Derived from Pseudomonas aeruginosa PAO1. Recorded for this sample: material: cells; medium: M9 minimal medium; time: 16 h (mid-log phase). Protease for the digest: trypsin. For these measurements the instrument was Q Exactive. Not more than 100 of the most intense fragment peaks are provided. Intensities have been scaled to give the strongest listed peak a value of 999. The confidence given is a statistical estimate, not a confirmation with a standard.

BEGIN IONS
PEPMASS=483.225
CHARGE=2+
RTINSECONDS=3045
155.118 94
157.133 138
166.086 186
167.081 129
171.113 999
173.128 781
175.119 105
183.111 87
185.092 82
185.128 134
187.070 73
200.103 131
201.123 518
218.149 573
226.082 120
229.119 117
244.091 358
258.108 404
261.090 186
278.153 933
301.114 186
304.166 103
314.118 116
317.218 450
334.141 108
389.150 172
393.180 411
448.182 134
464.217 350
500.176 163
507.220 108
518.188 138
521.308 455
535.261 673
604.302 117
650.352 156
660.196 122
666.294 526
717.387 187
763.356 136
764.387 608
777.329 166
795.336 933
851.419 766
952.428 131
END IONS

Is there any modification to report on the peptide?
Negative.

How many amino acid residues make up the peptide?
Residue count: 9.

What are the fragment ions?
278.153 y(2) +MK, 393.180 y(3) +D, 464.217 y(4) +A, 666.294 y(6) +MA, 795.336 y(7) +E, 171.113 b(2) +AV, 777.329 y(7)-H2O, 258.108 AAD internal, 389.150 MAAD internal

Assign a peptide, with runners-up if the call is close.
1) AVEMAADMK (confidence 99%)
Probable second peptide in the scan: LSNEGFVAK/2 at m/z 482.76, with 201.123 b(2), 218.149 y(2), 317.218 y(3), 521.308 y(5), 650.352 y(6), 851.419 y(8)